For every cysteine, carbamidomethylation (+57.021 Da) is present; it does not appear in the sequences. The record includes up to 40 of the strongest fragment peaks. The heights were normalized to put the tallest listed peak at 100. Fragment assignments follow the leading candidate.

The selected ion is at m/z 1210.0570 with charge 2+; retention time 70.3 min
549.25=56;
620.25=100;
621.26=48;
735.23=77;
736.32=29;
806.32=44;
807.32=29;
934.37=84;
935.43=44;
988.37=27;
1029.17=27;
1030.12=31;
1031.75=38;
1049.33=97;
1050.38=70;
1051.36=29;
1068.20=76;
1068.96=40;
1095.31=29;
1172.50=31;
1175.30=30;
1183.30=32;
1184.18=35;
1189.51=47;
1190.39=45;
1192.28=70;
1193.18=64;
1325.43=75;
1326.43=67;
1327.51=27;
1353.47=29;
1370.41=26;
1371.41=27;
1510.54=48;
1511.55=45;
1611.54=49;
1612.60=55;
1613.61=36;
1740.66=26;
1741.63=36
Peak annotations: 549.25 is y5, 620.25 is y6 +A, 735.23 is y7 +D, 806.32 is y8 +A, 934.37 is y9 +Q, 1049.33 is y10 +D, 1325.43 is y12 +IY, 1510.54 is y14 +GQ, 1611.54 is y15 +T, 1740.66 is y16 +E, 988.37 is y18²⁺ +SF, 1370.41 is b12, 1353.47 is b12-NH3, 621.26 is y6 M+1, 736.32 is y7 M+1, 807.32 is y8 M+1, 935.43 is y9 M+1, 1050.38 is y10 M+1, 1326.43 is y12 M+1, 1371.41 is b12 M+1, 1511.55 is y14 M+1, 1612.60 is y15 M+1
Suggested sequence: EDISSFETGQIYDQADAGGFIR
Confidence: almost certain, 99%
Molecular formula: C105H155N27O39
Precursor mass error: +0.8 ppm
Bonds covered: 11 of 21
Stretches of unproven order: E1-S4, S5-F6, G9-Q10, I11-Y12, G18-R22

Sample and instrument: Protease for the digest: trypsin. The fragments were produced by CID. MS2 resolution: low (0.5 m/z tolerance).